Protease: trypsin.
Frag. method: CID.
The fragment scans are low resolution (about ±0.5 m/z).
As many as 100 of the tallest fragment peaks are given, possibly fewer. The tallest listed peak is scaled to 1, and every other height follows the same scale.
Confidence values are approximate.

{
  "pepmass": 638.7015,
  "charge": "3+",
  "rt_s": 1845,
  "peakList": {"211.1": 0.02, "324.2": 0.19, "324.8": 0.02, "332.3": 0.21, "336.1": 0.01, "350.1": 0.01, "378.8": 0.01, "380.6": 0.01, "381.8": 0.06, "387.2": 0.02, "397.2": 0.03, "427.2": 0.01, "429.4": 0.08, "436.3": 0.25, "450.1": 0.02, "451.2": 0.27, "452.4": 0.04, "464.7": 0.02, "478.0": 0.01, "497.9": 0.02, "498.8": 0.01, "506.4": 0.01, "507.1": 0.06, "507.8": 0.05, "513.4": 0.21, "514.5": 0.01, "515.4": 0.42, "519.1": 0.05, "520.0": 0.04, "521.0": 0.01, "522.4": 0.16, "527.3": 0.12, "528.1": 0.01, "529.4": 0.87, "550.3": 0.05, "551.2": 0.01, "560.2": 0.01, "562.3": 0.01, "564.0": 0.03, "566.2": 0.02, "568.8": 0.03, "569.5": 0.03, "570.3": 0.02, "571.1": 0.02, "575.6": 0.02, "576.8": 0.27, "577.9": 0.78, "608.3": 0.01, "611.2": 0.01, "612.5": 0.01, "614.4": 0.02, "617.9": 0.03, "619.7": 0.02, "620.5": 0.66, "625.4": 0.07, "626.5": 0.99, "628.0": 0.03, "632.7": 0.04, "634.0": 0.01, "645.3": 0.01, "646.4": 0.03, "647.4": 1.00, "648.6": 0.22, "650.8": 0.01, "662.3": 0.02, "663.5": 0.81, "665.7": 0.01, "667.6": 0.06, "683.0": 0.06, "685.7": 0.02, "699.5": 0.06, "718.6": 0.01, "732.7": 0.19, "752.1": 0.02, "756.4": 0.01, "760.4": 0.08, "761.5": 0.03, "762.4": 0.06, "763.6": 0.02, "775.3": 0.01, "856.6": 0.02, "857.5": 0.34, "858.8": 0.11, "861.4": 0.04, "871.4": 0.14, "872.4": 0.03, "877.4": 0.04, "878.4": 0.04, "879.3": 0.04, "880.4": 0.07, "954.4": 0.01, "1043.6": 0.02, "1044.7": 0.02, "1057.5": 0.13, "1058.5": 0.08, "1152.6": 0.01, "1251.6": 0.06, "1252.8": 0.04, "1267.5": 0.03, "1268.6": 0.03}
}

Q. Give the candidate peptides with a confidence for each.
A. [+304.2054]-AWHGDWPLPVK[+304.2054]
How sure: 99%
Alternatives: none close

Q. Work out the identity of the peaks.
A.
m/z 324.2: y3++
m/z 429.4: y5++
m/z 436.3: b5++
m/z 451.2: y1
m/z 452.4: y1 M+1
m/z 513.4: y6-H2O++ or y10+++
m/z 522.4: y6++
m/z 529.4: b6++
m/z 550.3: y2
m/z 551.2: y2 M+1
m/z 568.8: b7-H2O++
m/z 577.9: b7++
m/z 647.4: y3
m/z 683.0: b9++
m/z 732.7: b10++
m/z 760.4: y4
m/z 761.5: y4 M+1
m/z 857.5: y5
m/z 871.4: b5
m/z 872.4: b5 M+1
m/z 1043.6: y6
m/z 1057.5: b6
m/z 1058.5: b6 M+1
m/z 1267.5: b8

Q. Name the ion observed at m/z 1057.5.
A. At m/z 1057.5 the ion is b6, which denotes the first 6 residues (AWHGDW), charge 1+.

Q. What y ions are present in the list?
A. y1, y2, y3, y4, y5 and y6.

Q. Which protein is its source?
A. Alcohol dehydrogenase 3, mitochondrial (ADH3, P07246), residues 77 to 87 (other genes whose proteins hold it: 1).

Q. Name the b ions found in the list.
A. b5, b6, b7, b8, b9 and b10.